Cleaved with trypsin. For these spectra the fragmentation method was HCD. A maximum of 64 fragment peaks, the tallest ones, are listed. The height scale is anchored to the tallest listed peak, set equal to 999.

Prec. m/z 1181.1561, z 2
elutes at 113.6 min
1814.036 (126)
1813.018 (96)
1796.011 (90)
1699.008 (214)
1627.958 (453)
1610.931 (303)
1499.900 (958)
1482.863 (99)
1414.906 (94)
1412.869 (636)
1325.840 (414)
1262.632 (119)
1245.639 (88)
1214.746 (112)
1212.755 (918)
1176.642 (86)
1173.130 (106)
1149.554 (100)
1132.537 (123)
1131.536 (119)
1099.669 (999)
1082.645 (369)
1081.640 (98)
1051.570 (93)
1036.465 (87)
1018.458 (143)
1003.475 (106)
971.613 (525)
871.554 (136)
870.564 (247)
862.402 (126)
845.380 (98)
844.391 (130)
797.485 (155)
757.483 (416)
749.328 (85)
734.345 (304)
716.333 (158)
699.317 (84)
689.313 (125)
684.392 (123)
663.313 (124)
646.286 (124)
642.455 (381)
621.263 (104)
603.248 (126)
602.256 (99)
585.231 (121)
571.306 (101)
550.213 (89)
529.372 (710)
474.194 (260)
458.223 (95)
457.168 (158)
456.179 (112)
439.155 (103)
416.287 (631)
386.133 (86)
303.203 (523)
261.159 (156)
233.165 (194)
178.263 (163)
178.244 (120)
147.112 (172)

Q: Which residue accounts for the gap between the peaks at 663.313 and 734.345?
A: The interval measures 71.032 and matches alanine (A), residue mass 71.037.

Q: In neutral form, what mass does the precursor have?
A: It is 2360.298 Da, since (m/z − 1.00728) × 2 gives that value.

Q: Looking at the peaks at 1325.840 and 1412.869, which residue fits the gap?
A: Gap 87.029: serine (S), residue mass 87.032.

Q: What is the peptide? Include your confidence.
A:
1. IFSGGSNAQSSLIQTLDILLGVK, very strong

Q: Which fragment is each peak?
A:
ion	m/z
y1	147.112
a2	233.165
b2	261.159
y3	303.203
y4	416.287
int. QTLD	458.223
y5	529.372
y6	642.455
b7-NH3	646.286
b7	663.313
b8-H2O	716.333
b8	734.345
y7	757.483
b9-H2O	844.391
b9-NH3	845.380
b9	862.402
y8	870.564
y9	971.613
b11-H2O	1018.458
b11	1036.465
y10-NH3	1082.645
y10	1099.669
b12-H2O	1131.536
b12-NH3	1132.537
b12	1149.554
y11	1212.755
b13	1262.632
y12	1325.840
y13	1412.869
y14-NH3	1482.863
y14	1499.900
y15-NH3	1610.931
y15	1627.958
y16	1699.008
y17-NH3	1796.011

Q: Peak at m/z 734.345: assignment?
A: At m/z 734.345 the ion is b8, which denotes the first 8 residues (IFSGGSNA), charge 1+.

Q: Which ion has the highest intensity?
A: The ion at m/z 1099.669 is y10, corresponding to the last 10 residues (QTLDILLGVK), charge 1+.

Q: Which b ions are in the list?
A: b2, b7, b8, b9, b11, b12 and b13.